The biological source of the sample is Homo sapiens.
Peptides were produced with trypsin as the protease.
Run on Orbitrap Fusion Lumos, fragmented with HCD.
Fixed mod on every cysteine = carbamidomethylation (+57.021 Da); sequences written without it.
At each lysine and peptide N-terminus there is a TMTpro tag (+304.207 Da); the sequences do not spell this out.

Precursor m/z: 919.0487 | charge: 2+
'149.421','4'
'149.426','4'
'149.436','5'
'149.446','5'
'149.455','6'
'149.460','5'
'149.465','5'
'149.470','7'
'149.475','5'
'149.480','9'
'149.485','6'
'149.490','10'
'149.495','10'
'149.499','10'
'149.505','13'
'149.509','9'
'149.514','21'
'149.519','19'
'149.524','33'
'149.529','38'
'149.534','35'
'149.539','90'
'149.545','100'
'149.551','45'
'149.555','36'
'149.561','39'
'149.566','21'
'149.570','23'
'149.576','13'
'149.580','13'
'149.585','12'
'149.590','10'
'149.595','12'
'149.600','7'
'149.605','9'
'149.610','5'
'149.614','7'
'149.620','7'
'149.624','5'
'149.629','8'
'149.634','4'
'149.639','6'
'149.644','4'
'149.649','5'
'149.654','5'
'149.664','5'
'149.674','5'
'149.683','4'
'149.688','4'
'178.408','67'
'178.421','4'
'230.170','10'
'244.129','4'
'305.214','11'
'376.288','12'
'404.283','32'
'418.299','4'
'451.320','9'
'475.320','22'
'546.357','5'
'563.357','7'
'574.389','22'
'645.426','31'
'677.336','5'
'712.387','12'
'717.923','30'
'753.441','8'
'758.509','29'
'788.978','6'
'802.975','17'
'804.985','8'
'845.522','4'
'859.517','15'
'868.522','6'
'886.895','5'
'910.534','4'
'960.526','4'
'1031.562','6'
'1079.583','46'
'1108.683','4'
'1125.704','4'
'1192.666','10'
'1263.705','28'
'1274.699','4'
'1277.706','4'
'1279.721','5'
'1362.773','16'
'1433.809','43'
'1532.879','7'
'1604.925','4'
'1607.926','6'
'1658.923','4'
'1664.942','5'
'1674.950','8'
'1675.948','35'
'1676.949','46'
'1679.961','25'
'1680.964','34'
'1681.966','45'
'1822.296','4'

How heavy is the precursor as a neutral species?
Neutral mass: 1836.083 Da; formula: (m/z − 1.00728) × 2.

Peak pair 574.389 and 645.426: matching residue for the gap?
A difference of 71.037 is observed; it matches alanine (A), residue mass 71.037.

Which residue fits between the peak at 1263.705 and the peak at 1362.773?
The observed gap, 99.068, agrees with the residue mass of valine (V), 99.068.

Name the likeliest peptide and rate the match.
{"VAVAIPNRPPDAVLT": 0.99}

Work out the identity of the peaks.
[(305.214, "intact tag"), (376.288, "a1"), (404.283, "b1"), (475.320, "b2"), (563.357, "b8²⁺"), (574.389, "b3"), (645.426, "b4"), (677.336, "internal PNRPPD"), (712.387, "y7"), (717.923, "b11²⁺"), (753.441, "b12²⁺"), (758.509, "b5"), (802.975, "b13²⁺"), (859.517, "b14²⁺"), (910.534, "precursor-NH3²⁺"), (1079.583, "y10"), (1108.683, "b8-NH3"), (1125.704, "b8"), (1192.666, "y11"), (1263.705, "y12"), (1362.773, "y13"), (1433.809, "y14")]

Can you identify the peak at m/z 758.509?
The peak at m/z 758.509 is b5: the first 5 residues (VAVAI), charge 1+.

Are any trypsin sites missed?
No.

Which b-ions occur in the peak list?
b1, b2, b3, b4, b5, b8, b11, b12, b13 and b14.

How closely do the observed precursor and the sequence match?
Theory gives m/z 919.0470; the error is then +1.9 ppm.